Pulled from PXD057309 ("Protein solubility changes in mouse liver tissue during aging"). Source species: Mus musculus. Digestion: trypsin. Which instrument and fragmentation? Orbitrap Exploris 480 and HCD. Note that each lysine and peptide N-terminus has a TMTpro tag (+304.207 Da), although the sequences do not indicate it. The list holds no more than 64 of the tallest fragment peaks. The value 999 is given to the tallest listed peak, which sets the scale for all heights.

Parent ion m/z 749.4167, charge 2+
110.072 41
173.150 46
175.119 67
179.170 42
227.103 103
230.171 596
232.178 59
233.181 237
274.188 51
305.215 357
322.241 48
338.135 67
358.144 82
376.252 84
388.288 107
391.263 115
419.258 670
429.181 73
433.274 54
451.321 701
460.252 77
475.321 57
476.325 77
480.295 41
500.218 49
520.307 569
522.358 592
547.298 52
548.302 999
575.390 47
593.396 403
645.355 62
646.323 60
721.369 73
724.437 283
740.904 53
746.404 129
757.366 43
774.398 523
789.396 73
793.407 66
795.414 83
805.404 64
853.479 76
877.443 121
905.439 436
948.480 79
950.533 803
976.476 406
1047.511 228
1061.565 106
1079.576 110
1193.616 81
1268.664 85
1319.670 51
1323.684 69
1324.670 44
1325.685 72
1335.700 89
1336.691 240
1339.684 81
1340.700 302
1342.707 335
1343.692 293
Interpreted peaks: 227.103 int EP; 305.215 whole tag; 358.144 int PEM; 391.263 a1; 419.258 b1; 429.181 int PEMA; 451.321 y1; 500.218 int PEMAA; 520.307 a2; 522.358 y2; 548.302 b2; 593.396 y3; 645.355 b3; 724.437 y4; 740.904 parent-NH3++; 746.404 a4; 757.366 b4-NH3; 774.398 b4; 853.479 y5; 877.443 a5; 905.439 b5; 948.480 a6; 950.533 y6; 976.476 b6; 1047.511 b7; 1061.565 y7-H2O; 1079.576 y7
Sequences that fit:
1. NEPEMAAK	firm, 99%
Mods: only the fixed ones
Theoretical neutral mass: 1496.8154 Da
Mass error: +2.3 ppm
Intensity explained: 67%
Protein: Alpha-2-macroglobulin receptor-associated protein (Lrpap1, P55302)
Residues: 43-50
Protein's organism: Mus musculus
Neutral mass: 1496.819 Da